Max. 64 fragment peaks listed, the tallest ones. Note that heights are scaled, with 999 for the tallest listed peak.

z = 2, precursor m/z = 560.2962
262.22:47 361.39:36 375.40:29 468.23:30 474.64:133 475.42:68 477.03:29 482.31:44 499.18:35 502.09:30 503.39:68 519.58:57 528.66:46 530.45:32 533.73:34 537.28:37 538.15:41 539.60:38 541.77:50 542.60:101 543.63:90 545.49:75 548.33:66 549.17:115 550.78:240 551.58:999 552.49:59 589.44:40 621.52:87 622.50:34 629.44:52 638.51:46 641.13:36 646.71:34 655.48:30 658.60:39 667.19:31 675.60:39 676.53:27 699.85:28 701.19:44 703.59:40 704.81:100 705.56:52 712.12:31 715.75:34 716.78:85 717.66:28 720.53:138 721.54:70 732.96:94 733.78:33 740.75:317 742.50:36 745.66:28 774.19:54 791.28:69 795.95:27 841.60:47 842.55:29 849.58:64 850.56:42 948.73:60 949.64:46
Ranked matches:
1. QGDVVM(+15.99)LVSR (prob. 0.99)
Modified residues: oxidation on M6; Elemental formula: C46H82N14O16S; Precursor error: +2.2 ppm; Intensity explained: 37%; Measured neutral mass: 1118.578 Da
Ion assignments: y2 (262.22), y3 (361.39), y4 (474.64), b5-NH3 (482.31), p-H2O 2+ (551.58), y5 (621.52), y5 13C (622.50), b6-NH3 (629.44), y6 (720.53), y6 13C (721.54), b7-NH3 (742.50), b8-NH3 (841.60), b8-NH3 13C (842.55)

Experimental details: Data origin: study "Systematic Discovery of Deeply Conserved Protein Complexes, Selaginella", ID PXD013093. The sample was prepared from Selaginella moellendorffii. The sample: run type: fraction series; material: green tissue; extract: native protein extract, size exclusion chromatography; fraction: SEC fraction 26. The digestion used trypsin. The measurements were made on Orbitrap Fusion Lumos. Fragments were measured at unit resolution, so match them within 0.5 m/z.